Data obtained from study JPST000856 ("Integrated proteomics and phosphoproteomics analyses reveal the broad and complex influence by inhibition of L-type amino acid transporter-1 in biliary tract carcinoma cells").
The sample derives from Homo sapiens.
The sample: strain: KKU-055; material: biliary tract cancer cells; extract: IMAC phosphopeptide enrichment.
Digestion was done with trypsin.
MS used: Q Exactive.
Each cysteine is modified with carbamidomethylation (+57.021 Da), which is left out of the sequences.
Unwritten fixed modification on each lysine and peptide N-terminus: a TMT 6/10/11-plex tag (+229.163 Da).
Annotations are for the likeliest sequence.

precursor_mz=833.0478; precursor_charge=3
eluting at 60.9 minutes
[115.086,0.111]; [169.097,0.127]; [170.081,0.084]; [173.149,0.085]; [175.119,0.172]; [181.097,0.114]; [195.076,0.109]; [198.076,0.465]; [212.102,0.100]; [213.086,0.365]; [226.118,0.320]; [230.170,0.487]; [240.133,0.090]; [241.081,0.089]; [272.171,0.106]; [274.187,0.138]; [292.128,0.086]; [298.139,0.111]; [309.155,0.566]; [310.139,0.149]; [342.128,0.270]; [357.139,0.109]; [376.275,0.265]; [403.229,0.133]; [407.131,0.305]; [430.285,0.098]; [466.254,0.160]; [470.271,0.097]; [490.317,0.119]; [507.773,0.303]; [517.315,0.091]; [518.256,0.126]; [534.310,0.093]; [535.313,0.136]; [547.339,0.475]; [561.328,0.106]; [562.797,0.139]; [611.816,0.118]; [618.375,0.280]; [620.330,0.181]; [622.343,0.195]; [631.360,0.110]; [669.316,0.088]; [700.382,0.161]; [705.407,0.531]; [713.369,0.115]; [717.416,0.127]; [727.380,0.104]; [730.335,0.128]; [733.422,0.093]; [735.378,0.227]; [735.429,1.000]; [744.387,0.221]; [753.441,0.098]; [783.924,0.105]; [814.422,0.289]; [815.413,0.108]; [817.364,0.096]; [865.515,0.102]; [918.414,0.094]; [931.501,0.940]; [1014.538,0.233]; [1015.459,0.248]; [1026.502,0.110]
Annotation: 175.12 y1 +R; 274.19 y2 +V; 403.23 y3 +E; 518.26 y4 +D; 730.34 y6 +PD; 817.36 y7 +S; 918.41 y8 +T; 1015.46 y9 +P; 430.29 b2 +SL; 517.32 b3 +S; 631.36 b4 +N; 700.38 b5-H3PO4; 814.42 b6-H3PO4; 1026.50 b8-H3PO4; 230.17 intact tag
Peptide matches:
1) SLSNS[Phospho]NPDISGTPTSPDDEVR	75%
2) SLSNSNPDISGT[Phospho]PTSPDDEVR	15%
3) SLSNSNPDIS[Phospho]GTPTSPDDEVR	5%
The site of the modification is ambiguous.
Taxon: Homo sapiens